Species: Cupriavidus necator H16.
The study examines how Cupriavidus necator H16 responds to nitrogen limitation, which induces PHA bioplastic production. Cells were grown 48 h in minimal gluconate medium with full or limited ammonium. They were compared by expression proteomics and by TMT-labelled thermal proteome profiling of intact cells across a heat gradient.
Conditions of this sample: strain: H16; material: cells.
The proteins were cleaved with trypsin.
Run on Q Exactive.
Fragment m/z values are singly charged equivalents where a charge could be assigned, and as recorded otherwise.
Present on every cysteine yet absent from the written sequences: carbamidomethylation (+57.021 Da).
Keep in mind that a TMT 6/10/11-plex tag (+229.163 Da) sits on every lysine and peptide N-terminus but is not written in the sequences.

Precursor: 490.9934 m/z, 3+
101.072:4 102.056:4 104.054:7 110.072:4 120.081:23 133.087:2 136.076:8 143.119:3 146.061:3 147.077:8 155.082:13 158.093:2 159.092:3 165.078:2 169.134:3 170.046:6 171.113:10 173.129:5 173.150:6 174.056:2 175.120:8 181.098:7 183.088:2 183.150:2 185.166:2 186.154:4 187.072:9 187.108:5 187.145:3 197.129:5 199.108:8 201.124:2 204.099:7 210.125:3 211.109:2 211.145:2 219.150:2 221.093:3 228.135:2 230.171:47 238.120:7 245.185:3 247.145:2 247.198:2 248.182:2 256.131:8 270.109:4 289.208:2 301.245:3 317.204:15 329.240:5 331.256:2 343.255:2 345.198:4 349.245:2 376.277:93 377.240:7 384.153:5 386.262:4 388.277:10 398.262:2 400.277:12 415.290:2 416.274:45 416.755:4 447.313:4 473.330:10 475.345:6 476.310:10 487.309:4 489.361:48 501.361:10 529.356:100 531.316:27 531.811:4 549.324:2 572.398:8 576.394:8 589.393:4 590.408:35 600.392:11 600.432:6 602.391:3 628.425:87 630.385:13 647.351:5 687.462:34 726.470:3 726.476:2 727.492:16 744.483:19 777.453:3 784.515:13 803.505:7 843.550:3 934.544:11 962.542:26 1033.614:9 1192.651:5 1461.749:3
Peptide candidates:
- SVIVVGPTLK (very strong)
PTMs: only the fixed ones
Monoisotopic mass: 1469.9587 Da
Precursor mass error: -0.2 ppm
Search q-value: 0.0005
Source protein: DNA-directed RNA polymerase subunit beta' (rpoC, Q0K607)
Order not shown by the fragments: none
Peak assignments: y1 = 376.277, y2 = 489.361, y2²⁺ = 245.185, y3 = 590.408, y4 = 687.462, y5 = 744.483, y6 = 843.550, b1 = 317.204, b2 = 416.274, b3 = 529.356, b4 = 628.425, b5 = 727.492, b6 = 784.515, y3-H2O = 572.398, y5-H2O = 726.470, b2-H2O = 398.262, a1 = 289.208, a2 = 388.277, a3 = 501.361, a4 = 600.432, GP internal = 155.082, PT-CO internal = 171.113, PT-H2O internal = 181.098, PT internal = 199.108, GPT-H2O internal = 238.120, GPT internal = 256.131, cleaved tag = 230.171